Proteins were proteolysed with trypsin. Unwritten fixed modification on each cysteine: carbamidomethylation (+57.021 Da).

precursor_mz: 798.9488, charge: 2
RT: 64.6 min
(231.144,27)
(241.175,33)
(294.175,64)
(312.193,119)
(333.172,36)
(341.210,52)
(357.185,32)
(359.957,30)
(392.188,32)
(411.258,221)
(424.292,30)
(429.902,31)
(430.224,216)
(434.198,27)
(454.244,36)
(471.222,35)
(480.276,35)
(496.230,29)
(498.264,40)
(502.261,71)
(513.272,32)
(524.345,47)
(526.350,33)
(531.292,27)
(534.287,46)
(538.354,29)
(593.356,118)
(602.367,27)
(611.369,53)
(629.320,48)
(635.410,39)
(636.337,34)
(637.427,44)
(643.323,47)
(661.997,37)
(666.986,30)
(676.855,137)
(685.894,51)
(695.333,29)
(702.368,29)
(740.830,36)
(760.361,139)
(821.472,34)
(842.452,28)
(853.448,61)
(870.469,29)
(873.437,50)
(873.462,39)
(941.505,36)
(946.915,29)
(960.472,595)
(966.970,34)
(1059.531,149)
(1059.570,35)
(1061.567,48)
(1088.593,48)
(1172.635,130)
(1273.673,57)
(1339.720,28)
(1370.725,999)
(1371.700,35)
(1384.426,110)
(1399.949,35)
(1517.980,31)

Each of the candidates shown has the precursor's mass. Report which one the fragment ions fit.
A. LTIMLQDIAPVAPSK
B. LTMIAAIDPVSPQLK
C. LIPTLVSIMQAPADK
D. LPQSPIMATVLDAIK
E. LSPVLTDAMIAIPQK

Candidate C. b and y ions with a match: 0 for A, 0 for B, 12 for C, 0 for D and 1 for E.

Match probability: 0.99
Peak assignments: y3 (333.172), int(PTLV) (411.258), y4 (430.224), b5 (538.354), int(PTLVSI) (611.369), y6 (629.320), b6 (637.427), y13-H2O++ (676.855), y7 (760.361), y8 (873.462), y9 (960.472), y10 (1059.531), y11 (1172.635), y12 (1273.673), y13 (1370.725)